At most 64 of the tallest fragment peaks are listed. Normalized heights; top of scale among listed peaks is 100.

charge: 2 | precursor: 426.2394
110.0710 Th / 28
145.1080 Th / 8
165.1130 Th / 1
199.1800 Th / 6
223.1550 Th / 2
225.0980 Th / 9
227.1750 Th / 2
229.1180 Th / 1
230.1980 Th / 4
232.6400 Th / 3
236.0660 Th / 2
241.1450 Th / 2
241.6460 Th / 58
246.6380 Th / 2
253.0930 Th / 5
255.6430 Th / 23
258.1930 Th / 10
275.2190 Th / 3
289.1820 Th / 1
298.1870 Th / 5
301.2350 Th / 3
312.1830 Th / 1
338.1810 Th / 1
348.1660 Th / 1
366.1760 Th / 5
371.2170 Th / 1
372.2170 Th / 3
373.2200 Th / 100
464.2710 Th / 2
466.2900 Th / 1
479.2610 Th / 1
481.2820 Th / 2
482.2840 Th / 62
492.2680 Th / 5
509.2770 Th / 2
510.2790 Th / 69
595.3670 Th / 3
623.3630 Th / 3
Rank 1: EVLHTPR
Posterior probability: 70%
Measured neutral mass: 850.464 Da
Identified fragments:
373.2200 → y3+
510.2790 → y4+
255.6430 → y4++
623.3630 → y5+
312.1830 → y5++
229.1180 → b2+
479.2610 → b4+
492.2680 → y4-H2O+
246.6380 → y4-H2O++
110.0710 → imm H

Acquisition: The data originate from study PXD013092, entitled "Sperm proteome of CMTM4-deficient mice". The material is from Mus musculus. The sample: material: sperm; itraq mix: Cmtm4 knockout and wild type. For digestion, trypsin was used. The mass spectrometer was Q Exactive.